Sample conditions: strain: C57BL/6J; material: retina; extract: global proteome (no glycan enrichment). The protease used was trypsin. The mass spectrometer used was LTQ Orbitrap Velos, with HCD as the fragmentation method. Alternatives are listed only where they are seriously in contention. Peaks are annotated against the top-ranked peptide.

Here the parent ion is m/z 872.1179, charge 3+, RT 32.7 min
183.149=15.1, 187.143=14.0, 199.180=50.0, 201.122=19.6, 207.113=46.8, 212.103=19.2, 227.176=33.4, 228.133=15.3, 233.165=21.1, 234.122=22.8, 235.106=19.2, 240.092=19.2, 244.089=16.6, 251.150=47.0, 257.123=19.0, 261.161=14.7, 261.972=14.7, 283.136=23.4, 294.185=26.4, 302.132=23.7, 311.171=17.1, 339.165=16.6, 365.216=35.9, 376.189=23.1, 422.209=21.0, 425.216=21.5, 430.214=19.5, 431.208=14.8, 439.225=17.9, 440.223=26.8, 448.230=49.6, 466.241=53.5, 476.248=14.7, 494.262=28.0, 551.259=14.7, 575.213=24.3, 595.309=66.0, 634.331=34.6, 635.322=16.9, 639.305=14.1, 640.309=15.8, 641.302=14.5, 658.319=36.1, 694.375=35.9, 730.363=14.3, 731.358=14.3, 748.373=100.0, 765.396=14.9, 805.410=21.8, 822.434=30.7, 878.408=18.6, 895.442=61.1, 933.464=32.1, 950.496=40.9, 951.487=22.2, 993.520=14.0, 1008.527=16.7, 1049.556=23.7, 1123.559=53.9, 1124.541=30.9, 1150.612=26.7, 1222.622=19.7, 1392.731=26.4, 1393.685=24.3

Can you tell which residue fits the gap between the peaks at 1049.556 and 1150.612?
For a gap of 101.056, the match is threonine (T), with residue mass 101.048.

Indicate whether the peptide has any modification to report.
Nope.

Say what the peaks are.
294.185 (y2), 365.216 (y3), 494.262 (y4), 595.309 (y5), 694.375 (y6), 822.434 (y7), 950.496 (y8), 1049.556 (y9), 1150.612 (y10), 251.150 (b2), 466.241 (b5), 634.331 (b7), 748.373 (b8), 895.442 (b9), 448.230 (b9^2), 1008.527 (b10), 1123.559 (b11), 1222.622 (b12), 1393.685 (b15), 476.248 (y4-H2O), 805.410 (y7-NH3), 933.464 (y8-NH3), 730.363 (b8-H2O), 878.408 (b9-NH3), 201.122 (internal TV), 228.133 (internal VQ), 233.165 (internal FL-CO), 257.123 (internal QQ), 261.161 (internal FL), 302.132 (internal TEA), 376.189 (internal FLD), 658.319 (internal PANFLD)

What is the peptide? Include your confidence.
  LHGGTPANFLDVGGGATVQQVTEAFK | 0.99

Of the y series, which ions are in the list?
y2, y3, y4, y5, y6, y7, y8, y9 and y10.

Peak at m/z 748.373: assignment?
The identity of the m/z 748.373 peak is b8: the first 8 residues (LHGGTPAN), charge 1+.

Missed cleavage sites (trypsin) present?
No, none.

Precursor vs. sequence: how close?
The calculated value is m/z 872.1135, and the resulting error is +5.0 ppm.